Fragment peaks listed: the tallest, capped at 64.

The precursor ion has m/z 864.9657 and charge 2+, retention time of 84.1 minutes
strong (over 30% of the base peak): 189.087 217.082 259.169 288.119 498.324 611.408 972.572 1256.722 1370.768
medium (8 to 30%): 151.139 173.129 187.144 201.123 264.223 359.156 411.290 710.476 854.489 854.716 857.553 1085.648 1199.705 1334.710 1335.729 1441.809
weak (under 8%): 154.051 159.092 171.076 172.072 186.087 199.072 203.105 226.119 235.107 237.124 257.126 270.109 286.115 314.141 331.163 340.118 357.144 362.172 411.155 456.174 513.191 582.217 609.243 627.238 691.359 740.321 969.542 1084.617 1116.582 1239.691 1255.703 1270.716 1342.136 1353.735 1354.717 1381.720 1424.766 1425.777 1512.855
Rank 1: SEAANGNLDFVLSFLK(+4), 99%
Formula: C78H117[2H]4N19O25 | Precursor mass error: +7.9 ppm | Backbone bonds with an ion: 14 of 15 | Source protein: Leucine-rich PPR motif-containing protein, mitochondrial (LRPPRC, P42704) | Order taken from the database: S1-E2
Peak identities: b2 at 217.082, b3 at 288.119, y8 at 972.572, y11 at 1256.722, a2 at 189.087, y4 at 498.324, y5 at 611.408, y12 at 1370.768, y7 at 857.553, y9 at 1085.648, y6 at 710.476, y3 at 411.290, y13 at 1441.809, y1 at 151.139, y2 at 264.223, internal LS-CO at 173.129, b4 at 359.156, y10 at 1199.705, internal LS at 201.123, internal AAN at 257.126, y12-NH3 at 1353.735, y14 at 1512.855, internal NG at 172.072, b5-NH3 at 456.174, b7-NH3 at 627.238, b6-NH3 at 513.191, a4 at 331.163, y13-NH3 isotope at 1425.777, internal DFV at 362.172, b3-H2O at 270.109, internal AN at 186.087, b2-H2O at 199.072, internal SF at 235.107, internal NGN at 286.115, y11-NH3 at 1239.691, y13-NH3 at 1424.766, b8-NH3 at 740.321

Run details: This one is from Homo sapiens. The sample: strain: HAP1; material: cells; dose: 5 µM; time: 4 hours; extract: diGly (ubiquitin remnant) peptide enrichment. enzyme=trypsin. Mass spectrometer: Q Exactive Plus. Fragmentation method: HCD.